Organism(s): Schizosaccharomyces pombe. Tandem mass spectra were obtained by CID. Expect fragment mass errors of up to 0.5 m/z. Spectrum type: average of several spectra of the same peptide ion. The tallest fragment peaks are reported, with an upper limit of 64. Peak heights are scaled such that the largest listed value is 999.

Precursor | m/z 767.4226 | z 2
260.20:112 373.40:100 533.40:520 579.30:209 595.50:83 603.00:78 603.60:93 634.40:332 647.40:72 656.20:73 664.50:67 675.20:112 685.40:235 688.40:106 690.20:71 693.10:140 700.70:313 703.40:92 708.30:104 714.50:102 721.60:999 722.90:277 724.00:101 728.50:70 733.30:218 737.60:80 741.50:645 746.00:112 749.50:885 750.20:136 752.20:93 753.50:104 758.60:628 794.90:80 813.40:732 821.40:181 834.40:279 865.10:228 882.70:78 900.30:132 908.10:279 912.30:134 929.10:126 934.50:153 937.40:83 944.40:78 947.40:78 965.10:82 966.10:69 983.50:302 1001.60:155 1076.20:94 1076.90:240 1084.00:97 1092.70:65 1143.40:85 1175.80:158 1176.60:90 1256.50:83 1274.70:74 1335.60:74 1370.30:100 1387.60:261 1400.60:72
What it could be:
* VVC[Carbamidomethyl]VELLSTC[Carbamidomethyl]ILK [0.99]
Modified residues: carbamidomethylation on C3 and carbamidomethylation on C10
Theoretical neutral mass: 1532.8306 Da
Share of listed intensity explained: 43%
Cleavages seen: 10 of 12
Organism: Schizosaccharomyces pombe
Peak identities: y2 at 260.20 | y3 at 373.40 | y4 at 533.40 | y5 at 634.40 | b6 at 700.70 | y6-H2O at 703.40 | y6 at 721.60 | p-H2O++ at 758.60 | b7 at 813.40 | y7 at 834.40 | b8-H2O at 882.70 | y8 at 947.40 | b9-H2O at 983.50 | b9 at 1001.60 | y9 at 1076.90 | y10 at 1175.80 | b11 at 1274.70 | y11 at 1335.60